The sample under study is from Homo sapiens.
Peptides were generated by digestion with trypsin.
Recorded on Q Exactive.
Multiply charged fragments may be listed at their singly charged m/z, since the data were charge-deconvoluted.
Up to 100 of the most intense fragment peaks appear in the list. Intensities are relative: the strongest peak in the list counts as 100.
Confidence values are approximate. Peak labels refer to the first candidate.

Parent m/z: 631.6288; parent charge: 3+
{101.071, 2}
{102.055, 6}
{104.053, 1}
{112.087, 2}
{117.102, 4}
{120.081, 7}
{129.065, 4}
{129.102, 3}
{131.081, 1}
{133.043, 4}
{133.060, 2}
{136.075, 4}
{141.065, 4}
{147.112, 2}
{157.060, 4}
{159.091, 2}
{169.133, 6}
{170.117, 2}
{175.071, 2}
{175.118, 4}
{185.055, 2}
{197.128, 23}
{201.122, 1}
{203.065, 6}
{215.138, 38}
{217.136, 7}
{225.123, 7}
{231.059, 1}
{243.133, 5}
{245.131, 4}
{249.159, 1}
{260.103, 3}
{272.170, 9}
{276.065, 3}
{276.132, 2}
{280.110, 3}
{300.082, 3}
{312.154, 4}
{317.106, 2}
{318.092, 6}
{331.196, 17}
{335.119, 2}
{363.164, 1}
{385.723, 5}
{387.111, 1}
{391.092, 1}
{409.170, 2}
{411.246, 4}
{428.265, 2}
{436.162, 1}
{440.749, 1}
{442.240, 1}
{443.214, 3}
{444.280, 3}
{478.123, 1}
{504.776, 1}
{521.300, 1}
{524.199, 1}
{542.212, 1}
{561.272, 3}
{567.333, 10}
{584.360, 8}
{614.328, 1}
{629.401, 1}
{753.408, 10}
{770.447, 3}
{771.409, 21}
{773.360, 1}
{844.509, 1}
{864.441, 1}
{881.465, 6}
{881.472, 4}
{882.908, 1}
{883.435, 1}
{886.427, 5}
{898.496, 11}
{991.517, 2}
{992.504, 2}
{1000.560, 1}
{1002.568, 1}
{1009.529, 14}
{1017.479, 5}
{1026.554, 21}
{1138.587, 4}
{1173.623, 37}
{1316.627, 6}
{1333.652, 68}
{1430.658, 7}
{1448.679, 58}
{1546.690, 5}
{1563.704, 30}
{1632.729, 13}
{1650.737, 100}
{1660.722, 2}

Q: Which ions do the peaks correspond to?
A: y1 +R 175.118, y2 +P 272.170, y5 +GVR 584.360, y6(2+) +W 385.723, y7 +Q 898.496, y8 +Q 1026.554, y9 +F 1173.623, y10 +C[+57.0215] 1333.652, y11 +D 1448.679, y12 +D 1563.704, y13 +S 1650.737, b2 +EL 243.133, y3-NH3 411.246, y5-NH3 567.333, y6-NH3 753.408, y7-NH3 881.472, y8-NH3 1009.529, y10-NH3 1316.627, y11-H2O 1430.658, y12-NH3 1546.690, y13-H2O 1632.729, b2-H2O 225.123, b3-H2O 312.154, b5-H2O 542.212, a1 102.055, a2 215.138, int(SD-CO) 175.071, int(SD-H2O) 185.055, int(LS) 201.122, int(SD) 203.065, int(DD) 231.059, int(DC[+57.0215]) 276.065, int(FQ) 276.132, int(SDD-H2O) 300.082, int(SDD) 318.092, int(DDC[+57.0215]) 391.092, int(C[+57.0215]FQ) 436.162, int(SDDC[+57.0215]) 478.123, Imm-Q 101.071, Imm-R-NH3 112.087, Imm-F 120.081, Imm-C(cam) 133.043, Imm-W 159.091

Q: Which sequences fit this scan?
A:
1. ELSDDC[+57.0215]FQQWGVRPR 99%

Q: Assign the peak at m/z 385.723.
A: mz=385.723; ion=y6(2+); description=the last 6 residues (WGVRPR), charge 2+

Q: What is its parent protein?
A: Lysosomal Pro-X carboxypeptidase (PRCP, P42785), residues 389 to 403.

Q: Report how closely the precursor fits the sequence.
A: The calculated m/z comes out at 631.6285, for an error of +0.5 ppm.

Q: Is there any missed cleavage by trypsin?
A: There are none.